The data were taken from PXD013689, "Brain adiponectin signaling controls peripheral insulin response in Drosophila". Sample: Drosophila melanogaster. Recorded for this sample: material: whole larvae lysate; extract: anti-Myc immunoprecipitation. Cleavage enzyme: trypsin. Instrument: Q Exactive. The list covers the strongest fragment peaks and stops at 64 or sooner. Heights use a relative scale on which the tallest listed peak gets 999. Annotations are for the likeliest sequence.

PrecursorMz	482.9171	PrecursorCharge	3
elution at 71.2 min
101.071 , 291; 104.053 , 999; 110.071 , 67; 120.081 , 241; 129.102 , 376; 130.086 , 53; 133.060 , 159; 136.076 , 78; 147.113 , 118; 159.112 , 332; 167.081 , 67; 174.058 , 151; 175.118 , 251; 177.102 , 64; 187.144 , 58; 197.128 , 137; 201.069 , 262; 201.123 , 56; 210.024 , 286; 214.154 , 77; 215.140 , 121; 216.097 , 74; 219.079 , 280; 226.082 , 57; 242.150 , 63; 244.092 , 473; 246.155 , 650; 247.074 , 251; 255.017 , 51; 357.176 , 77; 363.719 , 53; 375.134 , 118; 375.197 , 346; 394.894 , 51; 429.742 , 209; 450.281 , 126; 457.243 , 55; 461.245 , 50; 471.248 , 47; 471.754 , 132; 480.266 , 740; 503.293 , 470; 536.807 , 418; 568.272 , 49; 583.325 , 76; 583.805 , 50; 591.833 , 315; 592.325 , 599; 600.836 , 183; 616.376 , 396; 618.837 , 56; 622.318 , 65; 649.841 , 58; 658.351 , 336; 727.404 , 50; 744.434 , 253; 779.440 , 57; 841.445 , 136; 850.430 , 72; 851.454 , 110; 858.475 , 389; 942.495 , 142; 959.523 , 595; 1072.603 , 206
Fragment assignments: Imm-Q = 101.071, Imm-M = 104.053, y1 = 175.118, internal LT-CO = 187.144, internal LT-H2O = 197.128, internal QL-CO = 214.154, internal LT = 215.140, internal TN = 216.097, a2 = 219.079, internal QL = 242.150, internal DQ = 244.092, y2 = 246.155, b2 = 247.074, internal DQL = 357.176, y6-H2O^2 = 363.719, b3 = 375.134, y3 = 375.197, y7^2 = 429.742, internal QLTN = 457.243, y8-NH3^2 = 471.754, y8^2 = 480.266, y4 = 503.293, y9^2 = 536.807, y10-H2O^2 = 591.833, y10-NH3^2 = 592.325, y10^2 = 600.836, y5 = 616.376, y11-NH3^2 = 649.841, y11^2 = 658.351, y6-NH3 = 727.404, y6 = 744.434, y7-NH3 = 841.445, y7 = 858.475, y8-NH3 = 942.495, y8 = 959.523, y9 = 1072.603
Interpretation: MDQLTNQLKEAR
Certainty: confident
Modified residues: none; Theoretical neutral mass: 1445.7297 Da; Explained intensity: 76%; Backbone bonds with an ion: 11 of 11; Taxon: Drosophila melanogaster; Order not shown by the fragments: none